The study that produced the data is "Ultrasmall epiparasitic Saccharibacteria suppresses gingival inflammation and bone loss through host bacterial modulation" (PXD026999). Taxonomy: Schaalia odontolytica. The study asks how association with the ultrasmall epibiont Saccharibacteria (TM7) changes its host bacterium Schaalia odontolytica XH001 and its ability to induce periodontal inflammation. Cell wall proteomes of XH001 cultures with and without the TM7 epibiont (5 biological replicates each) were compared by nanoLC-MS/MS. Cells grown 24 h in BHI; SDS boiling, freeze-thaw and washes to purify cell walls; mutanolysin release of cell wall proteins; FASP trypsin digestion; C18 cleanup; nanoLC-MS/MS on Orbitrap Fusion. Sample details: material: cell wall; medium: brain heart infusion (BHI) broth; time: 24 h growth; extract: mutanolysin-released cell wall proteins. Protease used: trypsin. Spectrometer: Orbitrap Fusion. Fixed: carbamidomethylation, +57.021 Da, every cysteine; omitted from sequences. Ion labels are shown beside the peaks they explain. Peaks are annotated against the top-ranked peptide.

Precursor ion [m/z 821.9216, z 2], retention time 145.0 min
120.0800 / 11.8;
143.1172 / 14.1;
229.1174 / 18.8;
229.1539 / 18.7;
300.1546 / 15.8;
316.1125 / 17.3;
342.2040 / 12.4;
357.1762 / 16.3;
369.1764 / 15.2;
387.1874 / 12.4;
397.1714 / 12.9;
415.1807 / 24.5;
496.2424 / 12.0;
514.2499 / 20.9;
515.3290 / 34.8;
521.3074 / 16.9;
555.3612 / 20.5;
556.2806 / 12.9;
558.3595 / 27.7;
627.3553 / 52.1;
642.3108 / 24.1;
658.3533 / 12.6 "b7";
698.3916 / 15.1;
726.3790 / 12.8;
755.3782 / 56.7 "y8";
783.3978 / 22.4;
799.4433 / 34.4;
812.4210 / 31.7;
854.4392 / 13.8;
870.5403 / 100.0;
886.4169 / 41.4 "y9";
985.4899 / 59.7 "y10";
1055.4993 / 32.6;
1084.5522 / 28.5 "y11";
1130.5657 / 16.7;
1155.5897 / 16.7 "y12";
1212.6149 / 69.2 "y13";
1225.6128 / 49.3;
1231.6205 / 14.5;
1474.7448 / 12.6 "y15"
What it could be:
- APYVGAVVMPGGGSQPR (90%)
Elemental formula: C72H115N21O21S | Theoretical neutral mass: 1641.8297 Da | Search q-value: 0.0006 | Taxon: Schaalia odontolytica | Precursor neutral mass: 1641.829 Da | Residues the ladder does not order: A1-P2, Y3-V4, P10-R17